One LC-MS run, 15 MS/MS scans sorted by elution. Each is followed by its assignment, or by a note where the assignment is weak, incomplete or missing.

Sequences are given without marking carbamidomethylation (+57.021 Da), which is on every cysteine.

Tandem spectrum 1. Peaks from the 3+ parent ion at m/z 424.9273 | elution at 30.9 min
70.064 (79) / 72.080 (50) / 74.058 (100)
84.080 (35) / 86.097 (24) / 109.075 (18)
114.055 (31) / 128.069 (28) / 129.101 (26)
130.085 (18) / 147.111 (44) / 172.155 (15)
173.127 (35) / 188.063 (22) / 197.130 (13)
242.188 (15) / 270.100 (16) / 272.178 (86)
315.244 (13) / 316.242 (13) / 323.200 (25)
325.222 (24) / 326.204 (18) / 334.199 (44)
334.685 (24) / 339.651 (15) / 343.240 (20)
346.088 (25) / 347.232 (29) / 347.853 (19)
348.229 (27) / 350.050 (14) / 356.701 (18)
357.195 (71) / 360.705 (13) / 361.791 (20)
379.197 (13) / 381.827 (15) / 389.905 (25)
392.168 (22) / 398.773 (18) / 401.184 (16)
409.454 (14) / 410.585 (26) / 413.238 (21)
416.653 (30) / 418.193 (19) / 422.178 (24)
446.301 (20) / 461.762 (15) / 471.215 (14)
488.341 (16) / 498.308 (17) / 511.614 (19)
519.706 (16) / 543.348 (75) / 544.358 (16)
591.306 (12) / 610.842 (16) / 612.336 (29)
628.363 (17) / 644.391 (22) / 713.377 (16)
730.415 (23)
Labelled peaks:
y1 147.111
y3 347.232
y4 446.301
y5 543.348
y5(2+) 272.178
y6 644.391
b2 242.188
b3 343.240
b6 730.415
y1-NH3 130.085
b3-H2O 325.222
b3-NH3 326.204
b5-NH3 612.336
b6-NH3 713.377
b6-H2O(2+) 356.701
b6-NH3(2+) 357.195
a3 315.244
internal PV 197.130
imm(P) 70.064
imm(V) 72.080
imm(L/I) 86.097
Likeliest peptide: KITK(carb)DTPVTVK
ID confidence: highly likely, 85%
Theoretical neutral mass: 1271.7449 Da; Order taken from the database: K1-I2, K4-D5, T9-V10

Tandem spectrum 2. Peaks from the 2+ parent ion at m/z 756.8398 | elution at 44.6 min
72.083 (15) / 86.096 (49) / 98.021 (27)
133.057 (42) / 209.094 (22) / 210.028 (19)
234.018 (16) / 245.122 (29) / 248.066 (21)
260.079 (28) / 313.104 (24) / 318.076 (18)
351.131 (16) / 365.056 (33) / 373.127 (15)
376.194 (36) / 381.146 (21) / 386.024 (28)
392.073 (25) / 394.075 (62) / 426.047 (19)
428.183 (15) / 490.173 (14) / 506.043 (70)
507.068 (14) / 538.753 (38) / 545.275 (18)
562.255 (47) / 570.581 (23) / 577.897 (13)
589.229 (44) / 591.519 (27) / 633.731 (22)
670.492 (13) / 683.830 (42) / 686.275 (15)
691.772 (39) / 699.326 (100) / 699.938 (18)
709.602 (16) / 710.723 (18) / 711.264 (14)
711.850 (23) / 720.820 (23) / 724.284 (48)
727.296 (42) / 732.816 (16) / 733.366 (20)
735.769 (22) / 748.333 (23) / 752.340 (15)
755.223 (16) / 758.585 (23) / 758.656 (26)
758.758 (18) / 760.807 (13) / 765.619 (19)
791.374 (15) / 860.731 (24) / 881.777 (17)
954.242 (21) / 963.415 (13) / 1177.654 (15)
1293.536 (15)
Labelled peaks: none made
Likeliest peptide: none found

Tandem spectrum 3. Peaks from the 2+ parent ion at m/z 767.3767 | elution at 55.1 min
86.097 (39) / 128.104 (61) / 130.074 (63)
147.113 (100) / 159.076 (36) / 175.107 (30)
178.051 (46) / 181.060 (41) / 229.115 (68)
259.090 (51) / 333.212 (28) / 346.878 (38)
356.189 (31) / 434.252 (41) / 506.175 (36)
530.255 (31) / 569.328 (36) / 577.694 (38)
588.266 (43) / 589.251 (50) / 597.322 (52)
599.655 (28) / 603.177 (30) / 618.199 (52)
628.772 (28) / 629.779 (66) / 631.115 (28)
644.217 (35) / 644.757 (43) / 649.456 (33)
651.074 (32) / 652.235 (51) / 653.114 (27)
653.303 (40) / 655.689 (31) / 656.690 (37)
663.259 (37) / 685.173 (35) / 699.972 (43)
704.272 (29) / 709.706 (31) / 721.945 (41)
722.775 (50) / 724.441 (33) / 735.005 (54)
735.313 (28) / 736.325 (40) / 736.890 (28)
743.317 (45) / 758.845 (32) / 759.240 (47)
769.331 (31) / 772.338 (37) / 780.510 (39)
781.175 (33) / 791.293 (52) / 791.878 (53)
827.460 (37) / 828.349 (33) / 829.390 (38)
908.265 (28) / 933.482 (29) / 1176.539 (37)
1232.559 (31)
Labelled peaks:
y1 147.113
y3 333.212
y4 434.252
y5 597.322
y11(2+) 653.303
b2 229.115
y7-H2O 829.390
precursor-NH3(2+) 758.845
imm(L/I) 86.097
Likeliest peptide: IDEETVEVYTSVK with a sodium ion in place of a proton (+21.982 Da); the site is not settled
ID confidence: less likely, 30%

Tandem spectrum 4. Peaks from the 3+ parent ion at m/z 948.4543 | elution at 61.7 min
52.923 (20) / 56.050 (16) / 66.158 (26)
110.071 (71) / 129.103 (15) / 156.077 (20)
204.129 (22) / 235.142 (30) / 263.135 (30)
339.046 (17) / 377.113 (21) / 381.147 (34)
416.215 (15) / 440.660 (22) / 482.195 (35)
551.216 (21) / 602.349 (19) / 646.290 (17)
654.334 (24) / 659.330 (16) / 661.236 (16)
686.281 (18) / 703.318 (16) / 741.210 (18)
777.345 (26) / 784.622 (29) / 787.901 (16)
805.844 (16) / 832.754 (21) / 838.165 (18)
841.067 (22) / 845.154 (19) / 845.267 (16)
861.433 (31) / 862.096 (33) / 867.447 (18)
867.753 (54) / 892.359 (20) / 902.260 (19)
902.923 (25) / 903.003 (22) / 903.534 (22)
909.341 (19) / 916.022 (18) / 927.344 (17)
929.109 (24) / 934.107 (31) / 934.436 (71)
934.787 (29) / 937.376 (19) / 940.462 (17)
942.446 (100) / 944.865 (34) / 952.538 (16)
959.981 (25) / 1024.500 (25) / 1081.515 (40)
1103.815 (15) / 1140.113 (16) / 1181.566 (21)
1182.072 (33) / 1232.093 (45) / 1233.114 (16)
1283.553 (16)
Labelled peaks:
y15(2+) 902.923
y18(2+) 1081.515
y20(2+) 1181.566
y21(2+) 1232.093
b3 381.147
b4 482.195
b5-H2O 551.216
precursor-H2O(3+) 942.446
imm(H) 110.071
y20(2+) isotope 1182.072
Likeliest peptide: (carb)-AEHTSLDELPEETHAEVFEAHRPR
ID confidence: about even, 40%

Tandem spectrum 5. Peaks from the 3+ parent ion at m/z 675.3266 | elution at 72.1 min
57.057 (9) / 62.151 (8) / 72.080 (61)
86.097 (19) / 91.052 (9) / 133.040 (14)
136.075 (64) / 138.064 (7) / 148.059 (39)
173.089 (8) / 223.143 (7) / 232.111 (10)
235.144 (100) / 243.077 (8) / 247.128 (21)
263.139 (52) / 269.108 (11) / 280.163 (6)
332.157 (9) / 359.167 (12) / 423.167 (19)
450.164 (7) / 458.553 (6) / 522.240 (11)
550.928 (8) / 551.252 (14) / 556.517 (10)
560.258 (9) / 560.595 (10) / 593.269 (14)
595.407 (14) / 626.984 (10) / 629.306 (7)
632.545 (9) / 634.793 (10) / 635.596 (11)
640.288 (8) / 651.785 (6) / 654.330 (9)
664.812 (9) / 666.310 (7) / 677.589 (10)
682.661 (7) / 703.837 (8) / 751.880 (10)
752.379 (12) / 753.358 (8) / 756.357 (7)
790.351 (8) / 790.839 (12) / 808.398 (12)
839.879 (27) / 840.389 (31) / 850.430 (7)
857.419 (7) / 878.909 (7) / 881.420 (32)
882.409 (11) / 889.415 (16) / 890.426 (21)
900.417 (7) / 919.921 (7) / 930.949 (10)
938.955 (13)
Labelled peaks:
y1 148.059
y2 247.128
y14(2+) 751.880
y16(2+) 881.420
y17(2+) 930.949
b2 263.139
b3 423.167
b4 522.240
b6 756.357
b14(2+) 790.351
b15(2+) 839.879
b16(2+) 889.415
b17(2+) 938.955
a2 235.144
imm(V) 72.080
imm(L/I) 86.097
imm(Y) 136.075
y14(2+) isotope 752.379
Likeliest peptide: YVCVPHEQLGM(ox)VGAVVVE and a sodium ion in place of a proton (+21.982 Da), position not fixed by the fragments
ID confidence: highly likely, 90%

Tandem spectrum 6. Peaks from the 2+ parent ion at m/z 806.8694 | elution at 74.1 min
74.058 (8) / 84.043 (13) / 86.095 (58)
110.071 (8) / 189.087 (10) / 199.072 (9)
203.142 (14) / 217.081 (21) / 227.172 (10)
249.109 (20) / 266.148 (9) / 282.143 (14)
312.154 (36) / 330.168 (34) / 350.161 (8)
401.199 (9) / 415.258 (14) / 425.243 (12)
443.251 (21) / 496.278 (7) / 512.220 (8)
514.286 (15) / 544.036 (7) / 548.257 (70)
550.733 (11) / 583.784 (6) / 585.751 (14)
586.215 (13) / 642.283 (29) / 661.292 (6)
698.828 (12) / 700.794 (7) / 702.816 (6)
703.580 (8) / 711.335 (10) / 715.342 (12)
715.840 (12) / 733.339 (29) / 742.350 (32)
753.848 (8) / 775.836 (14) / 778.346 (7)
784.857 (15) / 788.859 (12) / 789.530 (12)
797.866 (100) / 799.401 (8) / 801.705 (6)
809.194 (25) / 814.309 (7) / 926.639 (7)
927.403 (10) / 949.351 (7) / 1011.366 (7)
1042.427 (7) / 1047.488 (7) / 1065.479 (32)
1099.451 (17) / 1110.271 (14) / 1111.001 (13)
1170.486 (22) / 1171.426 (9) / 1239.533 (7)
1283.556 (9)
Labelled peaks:
y2 249.109
y3 350.161
y5 548.257
y7 814.309
y8 927.403
y9 1042.427
y10 1099.451
y11 1170.486
y12 1283.556
b2 217.081
b3 330.168
b4 443.251
b5 514.286
b10 1065.479
b2-H2O 199.072
b3-H2O 312.154
b4-H2O 425.243
b5-H2O 496.278
a2 189.087
a4 415.258
precursor-H2O(2+) 797.866
imm(L/I) 86.095
Likeliest peptide: ESIIAGDIEVPTTTE, carrying a calcium ion in place of two protons (+37.947 Da) at an undetermined site
ID confidence: highly likely, 90%

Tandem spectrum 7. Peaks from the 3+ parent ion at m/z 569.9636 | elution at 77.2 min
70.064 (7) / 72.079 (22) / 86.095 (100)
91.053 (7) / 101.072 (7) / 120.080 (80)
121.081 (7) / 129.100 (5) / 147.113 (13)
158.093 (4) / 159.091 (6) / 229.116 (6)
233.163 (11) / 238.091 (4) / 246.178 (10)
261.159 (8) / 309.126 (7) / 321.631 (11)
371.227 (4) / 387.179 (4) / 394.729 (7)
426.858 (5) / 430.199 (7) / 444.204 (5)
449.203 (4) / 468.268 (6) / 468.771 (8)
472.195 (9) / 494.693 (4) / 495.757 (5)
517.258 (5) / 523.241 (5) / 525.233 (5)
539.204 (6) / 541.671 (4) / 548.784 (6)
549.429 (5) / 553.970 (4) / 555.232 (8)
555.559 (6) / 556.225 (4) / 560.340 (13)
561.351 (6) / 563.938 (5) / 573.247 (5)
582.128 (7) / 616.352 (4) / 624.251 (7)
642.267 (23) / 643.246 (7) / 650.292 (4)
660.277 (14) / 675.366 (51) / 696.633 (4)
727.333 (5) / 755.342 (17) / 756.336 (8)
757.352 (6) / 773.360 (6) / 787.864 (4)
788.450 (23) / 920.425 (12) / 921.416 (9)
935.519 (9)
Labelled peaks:
y1 147.113
y2 246.178
y5 560.340
y6 675.366
y7 788.450
y7(2+) 394.729
y8 935.519
y8(2+) 468.268
b2 238.091
b3 309.126
b4 472.195
b5 573.247
b6 660.277
b7 773.360
b7(2+) 387.179
b8 920.425
b9(2+) 517.258
b5-H2O 555.232
b6-H2O 642.267
b6-H2O(2+) 321.631
b7-H2O 755.342
internal ID 229.116
internal LF-CO 233.163
internal LF 261.159
imm(V) 72.079
imm(L/I) 86.095
imm(Q) 101.072
imm(F) 120.080
Likeliest peptide: (carb)-GHAYTSLFIDSQVVK
ID confidence: more likely than not, 75%

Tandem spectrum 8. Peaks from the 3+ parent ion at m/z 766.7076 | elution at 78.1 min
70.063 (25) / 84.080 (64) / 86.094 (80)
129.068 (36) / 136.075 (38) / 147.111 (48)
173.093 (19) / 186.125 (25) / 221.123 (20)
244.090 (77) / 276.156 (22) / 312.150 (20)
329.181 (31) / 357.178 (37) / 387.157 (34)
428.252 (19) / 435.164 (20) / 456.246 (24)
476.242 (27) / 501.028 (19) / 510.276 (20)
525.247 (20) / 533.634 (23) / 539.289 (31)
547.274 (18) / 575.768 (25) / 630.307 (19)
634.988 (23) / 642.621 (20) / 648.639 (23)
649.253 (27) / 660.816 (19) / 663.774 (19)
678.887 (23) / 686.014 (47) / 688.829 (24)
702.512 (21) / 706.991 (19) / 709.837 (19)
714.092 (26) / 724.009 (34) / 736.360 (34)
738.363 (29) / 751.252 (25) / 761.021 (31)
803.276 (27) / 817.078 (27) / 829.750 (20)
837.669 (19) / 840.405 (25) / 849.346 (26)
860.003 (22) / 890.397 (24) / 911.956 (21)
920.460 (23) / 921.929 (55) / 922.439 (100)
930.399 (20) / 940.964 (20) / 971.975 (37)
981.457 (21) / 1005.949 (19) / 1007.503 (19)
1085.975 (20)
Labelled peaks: none made
Likeliest peptide: none found

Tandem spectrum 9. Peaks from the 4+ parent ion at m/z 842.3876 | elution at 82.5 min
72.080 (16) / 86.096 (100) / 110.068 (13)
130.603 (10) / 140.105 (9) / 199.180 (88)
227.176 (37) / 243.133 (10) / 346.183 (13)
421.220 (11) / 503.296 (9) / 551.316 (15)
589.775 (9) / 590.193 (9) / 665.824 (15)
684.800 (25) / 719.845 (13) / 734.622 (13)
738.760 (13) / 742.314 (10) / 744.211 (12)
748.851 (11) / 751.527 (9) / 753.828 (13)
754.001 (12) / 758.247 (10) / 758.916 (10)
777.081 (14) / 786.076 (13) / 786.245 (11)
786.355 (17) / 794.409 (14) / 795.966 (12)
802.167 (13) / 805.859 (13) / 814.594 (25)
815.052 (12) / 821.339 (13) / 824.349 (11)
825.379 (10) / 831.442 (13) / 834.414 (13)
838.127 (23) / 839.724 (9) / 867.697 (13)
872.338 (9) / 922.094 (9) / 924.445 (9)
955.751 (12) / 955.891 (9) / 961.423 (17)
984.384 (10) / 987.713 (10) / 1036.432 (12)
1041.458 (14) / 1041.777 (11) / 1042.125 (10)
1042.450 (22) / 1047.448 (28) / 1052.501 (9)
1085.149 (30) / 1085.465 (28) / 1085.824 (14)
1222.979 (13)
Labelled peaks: none made
Likeliest peptide: not identified

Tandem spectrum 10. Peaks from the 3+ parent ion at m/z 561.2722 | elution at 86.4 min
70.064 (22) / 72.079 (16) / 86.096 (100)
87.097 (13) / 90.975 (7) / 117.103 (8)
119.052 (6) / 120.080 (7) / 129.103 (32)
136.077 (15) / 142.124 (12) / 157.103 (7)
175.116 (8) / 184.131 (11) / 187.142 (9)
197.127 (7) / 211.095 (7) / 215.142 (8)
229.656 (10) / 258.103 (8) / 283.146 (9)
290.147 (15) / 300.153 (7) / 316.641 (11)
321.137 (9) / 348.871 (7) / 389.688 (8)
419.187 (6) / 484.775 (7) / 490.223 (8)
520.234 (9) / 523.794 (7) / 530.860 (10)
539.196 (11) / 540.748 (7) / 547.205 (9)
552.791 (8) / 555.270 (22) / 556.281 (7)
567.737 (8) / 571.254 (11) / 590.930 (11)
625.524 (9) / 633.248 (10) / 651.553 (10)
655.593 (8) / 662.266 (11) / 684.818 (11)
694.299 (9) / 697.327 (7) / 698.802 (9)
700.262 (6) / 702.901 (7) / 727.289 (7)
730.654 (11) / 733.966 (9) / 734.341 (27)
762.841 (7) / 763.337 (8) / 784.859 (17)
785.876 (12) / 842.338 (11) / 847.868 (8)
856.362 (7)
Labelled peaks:
y1 175.116
y2 290.147
y3 419.187
y4 490.223
y9(2+) 520.234
y13(2+) 734.341
y14(2+) 784.859
b2 215.142
b2-H2O 197.127
a2 187.142
precursor-H2O(3+) 555.270
internal AEV 300.153
imm(V) 72.079
imm(L/I) 86.096
Likeliest peptide: LTAEVEVVEALAEDR and a calcium ion in place of two protons (+37.947 Da), position not fixed by the fragments
ID confidence: highly likely, 90%

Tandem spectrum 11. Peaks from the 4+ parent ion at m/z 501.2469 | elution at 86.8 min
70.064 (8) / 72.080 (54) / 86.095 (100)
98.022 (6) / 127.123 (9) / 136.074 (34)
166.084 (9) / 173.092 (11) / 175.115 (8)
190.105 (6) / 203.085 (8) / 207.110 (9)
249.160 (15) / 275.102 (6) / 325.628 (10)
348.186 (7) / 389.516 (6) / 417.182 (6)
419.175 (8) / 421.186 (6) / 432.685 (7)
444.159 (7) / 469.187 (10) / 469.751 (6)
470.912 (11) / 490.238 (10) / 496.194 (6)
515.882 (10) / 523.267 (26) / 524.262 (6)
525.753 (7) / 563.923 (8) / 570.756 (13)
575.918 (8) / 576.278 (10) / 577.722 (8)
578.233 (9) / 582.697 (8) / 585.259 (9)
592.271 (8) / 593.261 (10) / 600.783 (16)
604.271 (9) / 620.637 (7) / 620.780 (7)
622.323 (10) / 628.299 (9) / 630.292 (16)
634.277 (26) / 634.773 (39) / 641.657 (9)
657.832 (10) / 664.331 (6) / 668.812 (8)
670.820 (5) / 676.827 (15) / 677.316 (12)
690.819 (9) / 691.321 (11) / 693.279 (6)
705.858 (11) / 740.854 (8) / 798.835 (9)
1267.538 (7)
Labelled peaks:
y1 175.115
y4 523.267
y5 622.323
y10(2+) 600.783
y12(2+) 705.858
b3 348.186
b5 592.271
b11 1267.538
a2 249.160
imm(P) 70.064
imm(V) 72.080
imm(L/I) 86.095
imm(Y) 136.074
Likeliest peptide: IYAEDPLLADQLVANYR plus a calcium ion in place of two protons (+37.947 Da), site not determined
ID confidence: about even, 40%

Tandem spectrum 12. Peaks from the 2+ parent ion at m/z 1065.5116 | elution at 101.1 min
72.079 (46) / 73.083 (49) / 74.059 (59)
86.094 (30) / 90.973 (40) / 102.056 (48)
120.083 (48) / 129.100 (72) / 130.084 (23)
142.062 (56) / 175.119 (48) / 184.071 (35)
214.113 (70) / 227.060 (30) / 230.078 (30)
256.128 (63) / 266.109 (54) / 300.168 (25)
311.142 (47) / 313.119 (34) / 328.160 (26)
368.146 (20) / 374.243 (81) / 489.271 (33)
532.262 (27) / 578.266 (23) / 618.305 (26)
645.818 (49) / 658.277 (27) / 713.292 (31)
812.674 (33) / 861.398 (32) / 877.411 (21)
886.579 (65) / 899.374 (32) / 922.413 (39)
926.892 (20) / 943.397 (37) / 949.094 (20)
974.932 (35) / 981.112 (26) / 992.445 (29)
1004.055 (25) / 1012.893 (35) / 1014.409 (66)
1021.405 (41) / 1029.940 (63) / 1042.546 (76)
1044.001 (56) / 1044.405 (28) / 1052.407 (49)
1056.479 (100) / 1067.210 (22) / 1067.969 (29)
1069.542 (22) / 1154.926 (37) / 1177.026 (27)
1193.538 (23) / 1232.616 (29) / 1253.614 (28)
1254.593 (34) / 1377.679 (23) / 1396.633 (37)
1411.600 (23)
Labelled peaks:
y3 374.243
y4 489.271
y5 618.305
b3 328.160
b6 713.292
b8 899.374
a3 300.168
imm(V) 72.079
imm(T) 74.059
imm(L/I) 86.094
imm(E) 102.056
imm(F) 120.083
Likeliest peptide: VNNTFDSVLNTVWEDNLK with a sodium ion in place of a proton (+21.982 Da) (unlocalised)
ID confidence: about even, 40%

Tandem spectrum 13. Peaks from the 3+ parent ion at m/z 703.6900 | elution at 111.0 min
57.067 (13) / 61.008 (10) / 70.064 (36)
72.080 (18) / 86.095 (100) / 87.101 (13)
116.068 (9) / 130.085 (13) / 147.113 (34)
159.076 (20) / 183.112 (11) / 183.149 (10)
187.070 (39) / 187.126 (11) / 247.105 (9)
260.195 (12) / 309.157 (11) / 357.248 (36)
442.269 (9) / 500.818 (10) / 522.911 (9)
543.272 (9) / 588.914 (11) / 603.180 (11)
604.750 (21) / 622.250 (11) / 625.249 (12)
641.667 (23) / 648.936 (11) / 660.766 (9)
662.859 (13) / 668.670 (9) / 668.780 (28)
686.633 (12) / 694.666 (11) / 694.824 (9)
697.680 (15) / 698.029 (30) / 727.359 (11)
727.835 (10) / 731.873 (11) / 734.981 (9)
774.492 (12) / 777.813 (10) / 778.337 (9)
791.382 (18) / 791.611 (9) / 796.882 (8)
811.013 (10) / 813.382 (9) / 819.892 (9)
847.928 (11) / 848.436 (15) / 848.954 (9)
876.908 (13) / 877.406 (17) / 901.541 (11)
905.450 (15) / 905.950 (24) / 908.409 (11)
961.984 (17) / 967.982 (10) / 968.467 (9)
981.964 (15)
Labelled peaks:
y1 147.113
y2 260.195
y3 357.248
y8 901.541
y9(2+) 500.818
y14(2+) 791.382
y15(2+) 847.928
y16(2+) 905.450
y17(2+) 961.984
b2 187.070
y1-NH3 130.085
a2 159.076
precursor-H2O(3+) 697.680
imm(P) 70.064
imm(V) 72.080
imm(L/I) 86.095
y15(2+) isotope 848.436
y16(2+) isotope 905.950
Likeliest peptide: DALDIEEGDLVQAFVVPIK with a calcium ion in place of two protons (+37.947 Da) (unlocalised)
ID confidence: highly likely, 90%

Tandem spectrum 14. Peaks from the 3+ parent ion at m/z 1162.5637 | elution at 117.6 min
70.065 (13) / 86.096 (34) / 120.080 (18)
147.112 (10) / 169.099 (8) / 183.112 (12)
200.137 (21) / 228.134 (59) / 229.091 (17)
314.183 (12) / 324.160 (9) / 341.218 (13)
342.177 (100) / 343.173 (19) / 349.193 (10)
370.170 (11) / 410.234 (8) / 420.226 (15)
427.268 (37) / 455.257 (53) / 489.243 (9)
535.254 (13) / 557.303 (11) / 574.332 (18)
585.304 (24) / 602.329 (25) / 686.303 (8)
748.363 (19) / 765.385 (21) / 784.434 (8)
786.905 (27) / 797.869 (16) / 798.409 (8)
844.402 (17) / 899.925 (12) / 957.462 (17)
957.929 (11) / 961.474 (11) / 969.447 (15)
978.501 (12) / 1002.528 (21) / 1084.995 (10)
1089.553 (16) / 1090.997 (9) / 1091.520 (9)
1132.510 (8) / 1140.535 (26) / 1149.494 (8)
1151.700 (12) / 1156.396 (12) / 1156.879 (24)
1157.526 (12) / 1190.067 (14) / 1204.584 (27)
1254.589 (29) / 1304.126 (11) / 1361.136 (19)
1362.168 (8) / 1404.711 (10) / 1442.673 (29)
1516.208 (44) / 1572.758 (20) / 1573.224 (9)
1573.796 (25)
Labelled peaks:
y1 147.112
y3 349.193
y4 420.226
y5 535.254
y10 1002.528
y11 1089.553
y12 1204.584
y14 1404.711
y16(2+) 786.905
y17(2+) 844.402
y22(2+) 1090.997
y23(2+) 1140.535
y24(2+) 1190.067
y25(2+) 1254.589
y26(2+) 1304.126
y27(2+) 1361.136
y28(2+) 1442.673
y29(2+) 1516.208
y30(2+) 1572.758
b2 228.134
b3 342.177
b4 455.257
b5 602.329
b6 765.385
b8 978.501
b3-H2O 324.160
b5-NH3 585.304
b6-NH3 748.363
b8-NH3 961.474
a2 200.137
a3 314.183
a4 427.268
a5 574.332
precursor-NH3(3+) 1156.879
internal NN 229.091
internal NNLF 489.243
imm(P) 70.065
imm(L/I) 86.096
imm(F) 120.080
Likeliest peptide: LNNLFYNVEVVEDAGVDPASIDSPSALVDAMAK + a sodium ion in place of a proton (+21.982 Da) (site open)
ID confidence: highly likely, 90%

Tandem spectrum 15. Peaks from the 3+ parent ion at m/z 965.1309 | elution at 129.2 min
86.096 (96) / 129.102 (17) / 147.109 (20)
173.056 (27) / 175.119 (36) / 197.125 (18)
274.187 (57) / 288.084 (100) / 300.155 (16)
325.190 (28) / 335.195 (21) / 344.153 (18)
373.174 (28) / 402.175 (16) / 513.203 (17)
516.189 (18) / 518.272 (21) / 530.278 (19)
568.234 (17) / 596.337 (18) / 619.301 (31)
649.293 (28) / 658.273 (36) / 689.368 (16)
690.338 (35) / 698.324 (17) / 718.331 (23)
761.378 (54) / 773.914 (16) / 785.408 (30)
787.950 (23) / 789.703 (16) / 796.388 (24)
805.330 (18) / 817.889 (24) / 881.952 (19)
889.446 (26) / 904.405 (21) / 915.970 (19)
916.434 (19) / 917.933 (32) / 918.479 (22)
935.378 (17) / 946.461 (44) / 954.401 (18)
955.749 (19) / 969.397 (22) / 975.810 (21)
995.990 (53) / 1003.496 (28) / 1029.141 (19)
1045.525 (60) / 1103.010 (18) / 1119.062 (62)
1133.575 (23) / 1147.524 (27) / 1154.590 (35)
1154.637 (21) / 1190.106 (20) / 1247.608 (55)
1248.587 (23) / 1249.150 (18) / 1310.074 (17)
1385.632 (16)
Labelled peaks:
y1 175.119
y2 274.187
y5 619.301
y6 690.338
y7 761.378
y9 1003.496
y15(2+) 796.388
y16(2+) 889.446
y17(2+) 917.933
y18(2+) 946.461
y19(2+) 995.990
y20(2+) 1045.525
y21(2+) 1119.062
y22(2+) 1154.590
y23(2+) 1190.106
y24(2+) 1247.608
b6-H2O 568.234
internal GD 173.056
internal IDA 300.155
imm(L/I) 86.096
Likeliest peptide: NGDIDAAFVVGGWPVGAIEELAATEDVR with a sodium ion in place of a proton (+21.982 Da); the site is not settled
ID confidence: highly likely, 90%

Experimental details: Species: Haloferax mediterranei ATCC 33500. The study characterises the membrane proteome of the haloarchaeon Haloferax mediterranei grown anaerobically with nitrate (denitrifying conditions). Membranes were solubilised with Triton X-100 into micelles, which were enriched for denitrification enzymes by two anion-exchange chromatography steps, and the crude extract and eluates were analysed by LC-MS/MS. Conditions of this sample: strain: R-4 (ATCC 33500); material: membrane fraction (detergent micelles); genotype: wild type; treatment: anaerobic with 50 mM nitrate (denitrifying); time: 6 days anaerobic incubation; medium: 20% salt water with 0.5% yeast extract; extract: Triton X-100 solubilised membrane proteins; method: reversed-phase peptide LC, positive ESI QTOF, Auto MS/MS. Proteins were subjected to digestion with trypsin. Peptide fragmentation: CID.